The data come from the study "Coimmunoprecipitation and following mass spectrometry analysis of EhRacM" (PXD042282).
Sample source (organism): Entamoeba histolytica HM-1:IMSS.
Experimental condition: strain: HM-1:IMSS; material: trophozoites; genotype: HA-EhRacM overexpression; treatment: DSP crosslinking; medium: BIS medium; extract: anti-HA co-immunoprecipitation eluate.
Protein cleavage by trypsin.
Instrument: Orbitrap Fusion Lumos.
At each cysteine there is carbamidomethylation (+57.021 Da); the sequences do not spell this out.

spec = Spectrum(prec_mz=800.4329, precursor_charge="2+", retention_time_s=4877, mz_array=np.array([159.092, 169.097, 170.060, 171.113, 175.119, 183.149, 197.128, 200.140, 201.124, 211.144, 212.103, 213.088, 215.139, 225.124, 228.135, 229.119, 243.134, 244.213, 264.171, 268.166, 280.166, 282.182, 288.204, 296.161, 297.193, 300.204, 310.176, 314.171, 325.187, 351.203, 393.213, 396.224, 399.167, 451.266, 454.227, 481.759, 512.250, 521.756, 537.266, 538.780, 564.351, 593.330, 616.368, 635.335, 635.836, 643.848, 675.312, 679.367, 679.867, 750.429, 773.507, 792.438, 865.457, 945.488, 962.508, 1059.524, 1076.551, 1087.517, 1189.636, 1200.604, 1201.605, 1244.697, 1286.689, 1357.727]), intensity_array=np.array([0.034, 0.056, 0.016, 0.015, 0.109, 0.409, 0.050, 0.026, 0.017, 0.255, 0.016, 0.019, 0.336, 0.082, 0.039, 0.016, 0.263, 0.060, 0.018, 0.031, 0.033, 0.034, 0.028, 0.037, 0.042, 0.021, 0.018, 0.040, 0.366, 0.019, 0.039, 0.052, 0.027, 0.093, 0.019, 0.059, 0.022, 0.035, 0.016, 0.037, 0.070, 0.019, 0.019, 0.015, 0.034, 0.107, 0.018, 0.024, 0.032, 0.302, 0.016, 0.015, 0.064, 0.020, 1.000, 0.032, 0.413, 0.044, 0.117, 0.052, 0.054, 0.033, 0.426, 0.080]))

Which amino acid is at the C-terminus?
Arginine [R].

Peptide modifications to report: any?
No, there is none to report.

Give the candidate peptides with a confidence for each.
- ELAPLNPDWIYIR (near certain)

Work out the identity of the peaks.
ion	m/z
immonium W	159.092
int(AP)	169.097
y1	175.119
int(PL-CO)	183.149
int(LN-CO)	200.140
int(PL)	211.144
int(NP)	212.103
int(PD)	213.088
a2	215.139
b2-H2O	225.124
int(LN)	228.135
b2	243.134
int(LAP)	282.182
y2	288.204
b3-H2O	296.161
b3	314.171
int(PLN)	325.187
b4-H2O	393.213
int(APLN)	396.224
int(PDW)	399.167
y3	451.266
y7++	481.759
int(PDWI)	512.250
int(PLNPD)	537.266
y8++	538.780
y4	564.351
y10-NH3++	635.335
y10++	643.848
int(PDWIY)	675.312
y11++	679.367
y11++ M+1	679.867
y5	750.429
y6	865.457
y7-NH3	945.488
y7	962.508
y8-NH3	1059.524
y8	1076.551
y9	1189.636
y10	1286.689
y11	1357.727

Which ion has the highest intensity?
m/z 962.508 is labelled y7, which refers to the last 7 residues (PDWIYIR), charge 1+.